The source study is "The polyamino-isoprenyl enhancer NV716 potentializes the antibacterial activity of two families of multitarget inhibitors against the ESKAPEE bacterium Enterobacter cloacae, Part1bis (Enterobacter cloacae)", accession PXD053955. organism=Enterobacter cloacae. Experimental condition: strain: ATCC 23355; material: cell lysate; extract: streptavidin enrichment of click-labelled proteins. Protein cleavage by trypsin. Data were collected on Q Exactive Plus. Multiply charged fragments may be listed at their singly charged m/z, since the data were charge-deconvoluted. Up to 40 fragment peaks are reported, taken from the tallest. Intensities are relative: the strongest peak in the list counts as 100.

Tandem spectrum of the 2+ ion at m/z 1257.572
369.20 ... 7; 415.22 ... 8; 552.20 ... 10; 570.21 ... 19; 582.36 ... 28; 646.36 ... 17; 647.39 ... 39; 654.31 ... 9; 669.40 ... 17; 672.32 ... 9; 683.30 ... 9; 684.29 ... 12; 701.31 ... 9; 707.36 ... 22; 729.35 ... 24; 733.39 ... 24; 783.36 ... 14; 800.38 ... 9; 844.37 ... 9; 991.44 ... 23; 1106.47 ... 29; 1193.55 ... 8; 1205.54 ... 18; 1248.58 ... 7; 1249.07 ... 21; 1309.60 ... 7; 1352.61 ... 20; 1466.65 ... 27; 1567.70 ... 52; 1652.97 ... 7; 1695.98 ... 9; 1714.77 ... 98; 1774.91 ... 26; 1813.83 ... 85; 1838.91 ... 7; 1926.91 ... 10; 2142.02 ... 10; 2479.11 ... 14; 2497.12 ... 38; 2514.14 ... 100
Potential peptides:
  EAGDNTIVFTNFVDFDSSWGHR, probability 0.99
Theoretical neutral mass: 2513.1248 Da
Explained intensity: 67%
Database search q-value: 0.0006
Precursor neutral mass: 2513.129 Da
Order taken from the database: E1-D4, N5-T6, S17-W19, G20-R22
Ions assigned: 369.20 [y3+] | 729.35 [y6+] | 844.37 [y7+] | 991.44 [y8+] | 1106.47 [y9+] | 1205.54 [y10+] | 1352.61 [y11+] | 1466.65 [y12+] | 1567.70 [y13+] | 1714.77 [y14+] | 1813.83 [y15+] | 1926.91 [y16+] | 2142.02 [y18+] | 701.31 [b7+] | 800.38 [b8+] | 1309.60 [b12+] | 570.21 [b6-H2O+] | 683.30 [b7-H2O+] | 684.29 [b7-NH3+] | 783.36 [b8-NH3+] | 1249.07 [prec-NH3++] | 2514.14 [prec+]